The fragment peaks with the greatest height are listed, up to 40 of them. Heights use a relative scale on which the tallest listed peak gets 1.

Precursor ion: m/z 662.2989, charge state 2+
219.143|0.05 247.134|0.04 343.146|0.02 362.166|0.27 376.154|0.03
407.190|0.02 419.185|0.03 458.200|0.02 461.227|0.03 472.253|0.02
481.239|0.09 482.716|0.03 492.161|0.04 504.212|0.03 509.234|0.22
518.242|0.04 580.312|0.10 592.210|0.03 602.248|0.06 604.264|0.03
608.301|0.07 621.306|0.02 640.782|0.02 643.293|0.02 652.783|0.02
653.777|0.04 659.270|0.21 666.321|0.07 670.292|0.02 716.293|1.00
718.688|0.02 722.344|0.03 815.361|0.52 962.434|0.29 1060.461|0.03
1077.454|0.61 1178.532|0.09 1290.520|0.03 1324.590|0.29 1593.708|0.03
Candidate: FVDFVGGPEYGH - very high, 99%
Mods: none; Molecular formula: C63H82N14O18; Mass error: -7.5 ppm; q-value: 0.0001; Protein: Protein phosphatase PP2A regulatory subunit A (PDIGIT_LOCUS5966, A0A9W4UAX8); Termini: one end was not made by the enzyme; Order taken from the database: F1-V2, P8-E9, Y10-H12
What each peak is: y3 = 376.154 | y5 = 602.248 | y6 = 659.270 | y7 = 716.293 | y8 = 815.361 | y9 = 962.434 | y10 = 1077.454 | b3 = 362.166 | b4 = 509.234 | b5 = 608.301 | b7 = 722.344 | a4 = 481.239 | int(DFVG) = 419.185

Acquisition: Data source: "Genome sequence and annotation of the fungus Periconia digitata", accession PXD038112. The sample was prepared from Periconia digitata. Sample details: strain: Y3 (CNCM I-4278); material: mycelium. Digestion of the proteins employed trypsin. Mass spectrometer used: timsTOF Pro.